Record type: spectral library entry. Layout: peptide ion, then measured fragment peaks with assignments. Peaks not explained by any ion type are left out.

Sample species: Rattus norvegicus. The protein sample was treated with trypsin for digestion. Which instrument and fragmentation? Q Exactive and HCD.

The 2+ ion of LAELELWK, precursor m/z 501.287
147.113 = 27 "y(1)"
157.133 = 100 "a(2)"
159.092 = 31 "imm. W"
173.092 = 6 "internal AE-CO"
185.128 = 59 "b(2)"
201.087 = 12 "internal AE"
215.139 = 21 "internal EL-CO"
225.123 = 13 "internal EL-H2O"
243.133 = 36 "internal EL"
300.168 = 11 "internal LW"
314.170 = 22 "b(3)"
316.166 = 14 "y(2)-NH3"
333.192 = 91 "y(2)"
354.166 = 20 "internal ELE-H2O"
356.217 = 14 "internal LEL"
372.177 = 31 "internal ELE"
443.215 = 16 "internal AELE"
446.277 = 36 "y(3)"
485.262 = 6 "internal ELEL"
528.300 = 5 "a(5)"
556.296 = 8 "b(5)"
557.304 = 13 "y(4)-H2O"
575.316 = 32 "y(4)"
688.403 = 45 "y(5)"
799.430 = 24 "y(6)-H2O"
817.444 = 88 "y(6)"
888.480 = 73 "y(7)"
Probability correct: 0.99

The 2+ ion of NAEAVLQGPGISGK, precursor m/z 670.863
147.113 = 10 "y(1)"
155.081 = 6 "internal GP"
158.092 = 37 "a(2)"
169.060 = 16 "b(2)-NH3"
183.076 = 3 "internal AE-H2O"
186.087 = 62 "b(2)"
201.087 = 22 "internal AE"
204.133 = 12 "y(2)"
212.101 = 24 "internal GPG"
242.150 = 7 "internal LQ"
272.123 = 11 "internal AEA"
291.165 = 45 "y(3)"
297.118 = 4 "b(3)-H2O"
298.103 = 14 "b(3)-NH3"
300.153 = 4 "internal EAV"
315.129 = 53 "b(3)"
325.186 = 10 "internal GPGI"
341.217 = 16 "internal VLQ"
368.154 = 4 "b(4)-H2O"
369.138 = 20 "b(4)-NH3"
386.165 = 49 "b(4)"
404.248 = 4 "y(4)"
457.237 = 3 "a(5)"
468.208 = 12 "b(5)-NH3"
485.234 = 21 "b(5)"
558.322 = 39 "y(6)"
580.307 = 3 "b(6)-H2O"
581.296 = 4 "b(6)-NH3"
597.330 = 11 "y(7)-H2O"
615.344 = 100 "y(7)"
726.379 = 49 "b(7)"
743.399 = 22 "y(8)"
838.471 = 4 "y(9)-H2O"
856.485 = 80 "y(9)"
938.531 = 3 "y(10)-NH3"
955.555 = 38 "y(10)"
1026.592 = 36 "y(11)"
1155.629 = 19 "y(12)"
Probability correct: 0.99

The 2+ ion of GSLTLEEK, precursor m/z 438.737
145.061 = 14 "b(2)"
147.112 = 16 "y(1)"
173.128 = 16 "internal SL-CO"
187.144 = 28 "internal LT-CO"
197.128 = 8 "internal LT-H2O"
201.122 = 5 "internal SL"
215.139 = 28 "internal LT"
231.097 = 2 "internal EE-CO"
240.134 = 27 "b(3)-H2O"
241.082 = 2 "internal EE-H2O"
243.133 = 11 "internal LE"
258.144 = 33 "b(3)"
259.092 = 8 "internal EE"
276.155 = 40 "y(2)"
326.170 = 2 "internal TLE-H2O"
341.183 = 3 "b(4)-H2O"
344.181 = 11 "internal TLE"
357.704 = 5 "y(6)-H2O 2+"
359.190 = 3 "b(4)"
372.175 = 5 "internal LEE"
387.186 = 37 "y(3)-H2O"
401.221 = 7 "y(7)-H2O 2+"
405.196 = 21 "y(3)"
429.732 = 3 "parent-H2O 2+"
473.221 = 5 "internal TLEE"
500.268 = 4 "y(4)-H2O"
518.281 = 49 "y(4)"
601.316 = 6 "b(6)"
619.328 = 100 "y(5)"
714.409 = 9 "y(6)-H2O"
732.412 = 29 "y(6)"
Probability correct: 0.99

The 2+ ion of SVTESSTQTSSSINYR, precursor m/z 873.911
159.112 = 40 "a(2)"
175.119 = 16 "y(1)"
187.107 = 32 "b(2)"
201.123 = 3 "internal VT"
203.102 = 14 "internal TE-CO"
212.101 = 2 "internal TQ-H2O"
213.086 = 11 "internal TE-H2O"
230.112 = 3 "internal TQ"
231.096 = 34 "internal TE"
270.143 = 22 "b(3)-H2O"
288.155 = 21 "b(3)"
300.118 = 12 "internal TES-H2O"
312.155 = 2 "internal VTE-H2O"
318.128 = 18 "internal TES"
321.155 = 2 "y(2)-NH3"
330.166 = 2 "internal VTE"
338.180 = 13 "y(2)"
399.186 = 19 "b(4)-H2O"
405.161 = 2 "internal TESS"
417.198 = 7 "b(4)"
435.202 = 6 "y(3)-NH3"
452.227 = 26 "y(3)"
486.216 = 11 "b(5)-H2O"
504.228 = 4 "b(5)"
565.303 = 13 "y(4)"
573.255 = 3 "b(6)-H2O"
652.340 = 21 "y(5)"
657.301 = 3 "y(12)-NH3 2+"
674.296 = 2 "b(7)-H2O"
739.372 = 35 "y(6)"
771.851 = 2 "y(14)-H2O 2+"
826.403 = 68 "y(7)"
865.394 = 2 "parent-NH3 2+"
910.425 = 2 "y(8)-NH3"
927.450 = 100 "y(8)"
1037.506 = 9 "y(9)-H2O"
1038.489 = 17 "y(9)-NH3"
1055.507 = 56 "y(9)"
1139.524 = 7 "y(10)-NH3"
1156.557 = 51 "y(10)"
1225.570 = 6 "y(11)-H2O"
1226.569 = 7 "y(11)-NH3"
1243.586 = 56 "y(11)"
1312.609 = 10 "y(12)-H2O"
1313.596 = 9 "y(12)-NH3"
1330.617 = 65 "y(12)"
1441.640 = 2 "y(13)-H2O"
1459.661 = 22 "y(13)"
Probability correct: 0.99

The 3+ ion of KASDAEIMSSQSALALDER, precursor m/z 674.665
147.076 = 1 "internal SS-CO"
157.060 = 3 "internal SS-H2O"
157.133 = 3 "internal AL-CO"
158.092 = 2 "y(1)-NH3"
159.076 = 2 "internal AS"
175.072 = 2 "internal SS"
175.119 = 19 "y(1)"
185.129 = 2 "internal AL"
198.087 = 9 "internal SQ-H2O"
200.139 = 2 "b(2)"
201.069 = 3 "internal MS-H2O"
201.086 = 2 "internal AE"
216.097 = 15 "internal SQ"
219.079 = 6 "internal MS"
272.161 = 3 "internal SAL"
274.103 = 3 "internal ASD"
285.119 = 11 "internal SSQ-H2O"
287.135 = 3 "y(2)-NH3"
287.172 = 1 "b(3)"
300.154 = 1 "internal ALD"
303.130 = 3 "internal SSQ"
304.161 = 100 "y(2)"
402.198 = 6 "b(4)"
403.145 = 5 "internal SDAE"
419.189 = 19 "y(3)"
423.703 = 6 "b(8) 2+"
429.200 = 2 "internal DAEI"
458.212 = 2 "b(9)-H2O 2+"
461.205 = 2 "internal EIMS"
467.222 = 6 "b(9) 2+"
473.234 = 6 "b(5)"
501.734 = 2 "b(10)-H2O 2+"
515.243 = 3 "y(4)-NH3"
532.272 = 34 "y(4)"
565.764 = 2 "b(11)-H2O 2+"
574.285 = 3 "a(6)"
584.265 = 6 "b(6)-H2O"
602.275 = 37 "b(6)"
603.309 = 88 "y(5)"
609.277 = 14 "b(12)-H2O 2+"
618.283 = 3 "b(12) 2+"
687.364 = 7 "a(7)"
697.351 = 6 "b(7)-H2O"
699.363 = 2 "y(6)-NH3"
715.361 = 81 "b(7)"
716.387 = 98 "y(6)"
770.402 = 2 "y(7)-NH3"
787.430 = 50 "y(7)"
828.399 = 6 "b(8)-H2O"
846.401 = 44 "b(8)"
856.454 = 3 "y(8)-H2O"
874.461 = 73 "y(8)"
915.424 = 12 "b(9)-H2O"
933.431 = 17 "b(9)"
985.503 = 10 "y(9)-NH3"
1002.520 = 12 "y(9)"
1020.462 = 7 "b(10)"
1089.553 = 8 "y(10)"
1158.559 = 2 "y(11)-H2O"
1159.552 = 5 "y(11)-NH3"
1176.592 = 10 "y(11)"
1217.542 = 3 "b(12)-H2O"
1306.588 = 7 "b(13)"
Probability correct: 0.99

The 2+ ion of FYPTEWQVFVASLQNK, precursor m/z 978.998
147.113 = 14 "y(1)"
159.091 = 28 "imm. W"
171.113 = 21 "internal VA"
173.128 = 12 "internal SL-CO"
181.097 = 29 "internal PT-H2O"
199.107 = 38 "internal PT"
201.123 = 8 "internal SL"
228.133 = 6 "internal QV"
242.149 = 7 "internal LQ"
247.143 = 7 "internal VF"
261.155 = 36 "y(2)"
283.143 = 66 "a(2)"
310.139 = 62 "internal PTE-H2O"
315.144 = 20 "internal WQ"
328.150 = 55 "internal PTE"
372.187 = 29 "y(3)-NH3"
375.203 = 7 "internal QVF"
389.215 = 18 "y(3)"
414.211 = 9 "internal WQV"
426.179 = 11 "internal EWQ-H2O"
444.189 = 8 "internal EWQ"
491.216 = 8 "internal YPTE"
502.297 = 24 "y(4)"
514.225 = 26 "internal PTEW"
589.329 = 52 "y(5)"
642.285 = 42 "internal PTEWQ"
660.365 = 78 "y(6)"
741.352 = 31 "internal PTEWQV"
759.436 = 46 "y(7)"
823.925 = 19 "y(14) 2+"
906.502 = 100 "y(8)"
1005.571 = 60 "y(9)"
1116.604 = 19 "y(10)-NH3"
1133.629 = 50 "y(10)"
1319.708 = 46 "y(11)"
1448.760 = 18 "y(12)"
1549.787 = 12 "y(13)"
1550.803 = 13 "y(13) 13C"
Probability correct: 0.99